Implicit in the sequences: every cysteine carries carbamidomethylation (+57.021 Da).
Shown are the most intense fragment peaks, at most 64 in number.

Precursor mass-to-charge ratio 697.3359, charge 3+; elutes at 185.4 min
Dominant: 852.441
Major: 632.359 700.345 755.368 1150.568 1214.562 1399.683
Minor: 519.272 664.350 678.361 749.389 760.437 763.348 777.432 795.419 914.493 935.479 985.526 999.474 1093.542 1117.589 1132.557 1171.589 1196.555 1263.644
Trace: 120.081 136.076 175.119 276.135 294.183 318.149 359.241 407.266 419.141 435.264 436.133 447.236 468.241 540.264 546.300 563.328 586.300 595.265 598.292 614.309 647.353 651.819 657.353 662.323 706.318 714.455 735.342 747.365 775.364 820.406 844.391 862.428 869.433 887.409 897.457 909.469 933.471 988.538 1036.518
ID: VAM[+15.9949]IGSGMIGGTM[+15.9949]GYLCALR [very likely]
PTMs: oxidation on M3 and oxidation on M13
Chemical formula: C87H148N24O27S4
Precursor error: +1.4 ppm
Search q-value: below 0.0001
From protein: L-lactate dehydrogenase (BN1205_023290, A0A0F7UY31)
Order not fixed by the main ion series: V1-M3, I4-M8, G10-T12, A18-L19
Peak labels:
- immonium Y, 136.076
- y1+, 175.119
- b3+, 318.149
- y3+, 359.241
- y4+, 519.272
- y5+, 632.359
- b8+, 763.348
- y6+, 795.419
- y7+, 852.441
- y8-CH4SO+, 935.479
- y8+, 999.474
- y10-CH4SO+, 1093.542
- y11-CH4SO+, 1150.568
- y11-H2O+, 1196.555
- y11+, 1214.562
Apparently also in the isolation window: FQEDIISIWNK [z=2] - b2+ 276.135, y3+ 447.236, y5+ 647.353, y6+ 760.437, y9+ 1117.589

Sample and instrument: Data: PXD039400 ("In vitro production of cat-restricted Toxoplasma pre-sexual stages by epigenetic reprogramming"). Species in the dataset: Homo sapiens and Toxoplasma gondii RH. Recorded for this sample: strain: RH AP2XII-1 mAID / AP2XI-2 mAID; material: infected human foreskin fibroblast cells; genotype: AP2XII-1 and AP2XI-2 conditional double knockdown (auxin-inducible degron); treatment: indole-3-acetic acid (AP2 depletion); time: 48 h; medium: DMEM with 10% fetal bovine serum. Digested with trypsin. The instrument used was Q Exactive HF.